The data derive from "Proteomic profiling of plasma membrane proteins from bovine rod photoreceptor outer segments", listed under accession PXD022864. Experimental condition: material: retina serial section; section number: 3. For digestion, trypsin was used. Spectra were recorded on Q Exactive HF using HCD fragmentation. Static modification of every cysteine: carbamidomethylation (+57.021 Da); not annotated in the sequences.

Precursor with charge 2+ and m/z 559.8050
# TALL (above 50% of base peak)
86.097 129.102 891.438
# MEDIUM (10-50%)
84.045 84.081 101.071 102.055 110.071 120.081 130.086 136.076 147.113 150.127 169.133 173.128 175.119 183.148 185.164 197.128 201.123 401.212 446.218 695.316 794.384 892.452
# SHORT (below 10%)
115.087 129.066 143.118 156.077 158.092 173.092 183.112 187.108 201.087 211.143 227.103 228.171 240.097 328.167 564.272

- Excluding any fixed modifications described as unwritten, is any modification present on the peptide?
  No, there is none to report.

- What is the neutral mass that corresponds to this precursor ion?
  The calculation (m/z − 1.00728) × 2 returns 1117.595 Da.

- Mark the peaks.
  * 84.045 = Imm-E-H2O
* 84.081 = Imm-K-NH3
* 102.055 = Imm-E
* 136.076 = Imm-Y
* 158.092 = y1-NH3
* 175.119 = y1
* 211.143 = b2-NH3
* 228.171 = b2
* 328.167 = internal-PVM
* 401.212 = y3
* 446.218 = y7++
* 564.272 = y4
* 695.316 = y5
* 794.384 = y6
* 891.438 = y7

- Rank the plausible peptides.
    KVPVMYPER	almost certain, 99%

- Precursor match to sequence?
  Calculation gives m/z 559.8050, hence an error of 0.0 ppm.

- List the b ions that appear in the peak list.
  b2.

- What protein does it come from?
  Retinitis pigmentosa 1-like 1 protein (Rp1l1, Q8CGM2, Mus musculus), residues 1804 to 1812.